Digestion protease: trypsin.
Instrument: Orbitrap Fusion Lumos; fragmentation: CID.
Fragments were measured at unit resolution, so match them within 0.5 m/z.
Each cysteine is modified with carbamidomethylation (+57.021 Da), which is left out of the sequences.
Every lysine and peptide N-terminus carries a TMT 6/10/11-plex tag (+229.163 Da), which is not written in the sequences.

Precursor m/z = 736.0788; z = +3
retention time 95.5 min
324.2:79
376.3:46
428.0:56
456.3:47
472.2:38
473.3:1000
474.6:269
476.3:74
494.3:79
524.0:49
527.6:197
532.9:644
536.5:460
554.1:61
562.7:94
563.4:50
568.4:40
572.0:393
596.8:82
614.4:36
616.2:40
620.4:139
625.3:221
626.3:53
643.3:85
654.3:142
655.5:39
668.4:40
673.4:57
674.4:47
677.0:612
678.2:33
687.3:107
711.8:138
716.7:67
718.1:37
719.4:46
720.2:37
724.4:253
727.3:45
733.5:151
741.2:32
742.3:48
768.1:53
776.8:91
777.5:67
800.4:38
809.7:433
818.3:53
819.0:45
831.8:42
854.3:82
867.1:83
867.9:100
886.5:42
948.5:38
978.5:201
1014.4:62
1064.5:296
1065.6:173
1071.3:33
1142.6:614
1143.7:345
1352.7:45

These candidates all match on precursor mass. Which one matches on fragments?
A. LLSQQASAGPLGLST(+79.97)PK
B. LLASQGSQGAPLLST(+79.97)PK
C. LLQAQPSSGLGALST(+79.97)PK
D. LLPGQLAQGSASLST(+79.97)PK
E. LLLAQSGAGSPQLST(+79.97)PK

B, LLASQGSQGAPLLST(+79.97)PK. Matched b and y ions per candidate: 11 for A, 19 for B, 11 for C, 9 for D and 11 for E.

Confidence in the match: 90%
Alternatives: LLASQGSQGAPLLS(+79.97)TPK (confidence 5%)
Assigned peaks, assuming the first: y1 376.3, y2 473.3, y7++ 532.9, b9++ 536.5, b10-H2O++ 562.7, y8++ 568.4, b10++ 572.0, y9++ 596.8, b4 614.4, b11++ 620.4, y4-H3PO4 643.3, y3 654.3, b12++ 677.0, b13++ 733.5, b5 742.3, b14++ 776.8, b15-H3PO4++ 818.3, y5 854.3, b16-H3PO4++ or y15-H2O++ 867.1, b15++ 867.9, b7 886.5, b8 1014.4, y7 1064.5, y7 M+1 1065.6, b10 1142.6, b10 M+1 1143.7, b12 1352.7